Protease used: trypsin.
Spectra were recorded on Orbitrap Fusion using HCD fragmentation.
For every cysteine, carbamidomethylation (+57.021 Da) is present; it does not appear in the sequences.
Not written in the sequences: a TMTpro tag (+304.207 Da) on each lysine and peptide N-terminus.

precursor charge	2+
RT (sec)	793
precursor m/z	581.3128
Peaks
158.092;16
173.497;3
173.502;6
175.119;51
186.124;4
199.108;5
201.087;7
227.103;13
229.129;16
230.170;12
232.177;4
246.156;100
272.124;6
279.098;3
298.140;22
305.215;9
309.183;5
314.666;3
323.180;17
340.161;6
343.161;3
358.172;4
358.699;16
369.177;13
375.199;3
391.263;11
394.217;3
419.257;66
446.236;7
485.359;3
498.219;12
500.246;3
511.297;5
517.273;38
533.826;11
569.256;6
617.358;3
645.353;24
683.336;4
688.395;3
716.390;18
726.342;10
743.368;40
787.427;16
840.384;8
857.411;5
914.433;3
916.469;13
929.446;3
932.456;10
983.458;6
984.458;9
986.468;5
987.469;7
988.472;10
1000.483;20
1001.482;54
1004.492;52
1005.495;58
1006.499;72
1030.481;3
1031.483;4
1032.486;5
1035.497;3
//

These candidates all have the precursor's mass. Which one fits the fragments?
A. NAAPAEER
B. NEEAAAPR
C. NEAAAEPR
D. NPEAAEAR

Option D: NPEAAEAR. The b and y ions that match come to 3 for A, 3 for B, 3 for C and 11 for D.

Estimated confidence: 0.99
Fragment assignments: 158.092: y1-NH3; 175.119: y1; 199.108: PE-CO internal; 201.087: EA internal; 227.103: PE internal; 229.129: y2-NH3; 246.156: y2; 272.124: EAA internal; 298.140: PEA internal; 305.215: cleaved tag; 343.161: AAEA internal; 358.172: y3-NH3; 369.177: PEAA internal; 375.199: y3; 391.263: a1; 419.257: b1; 446.236: y4; 498.219: PEAAE internal; 500.246: y5-NH3; 517.273: y5; 569.256: PEAAEA internal; 617.358: a3; 645.353: b3; 688.395: a4; 716.390: b4; 726.342: y7-NH3; 743.368: y7; 787.427: b5; 916.469: b6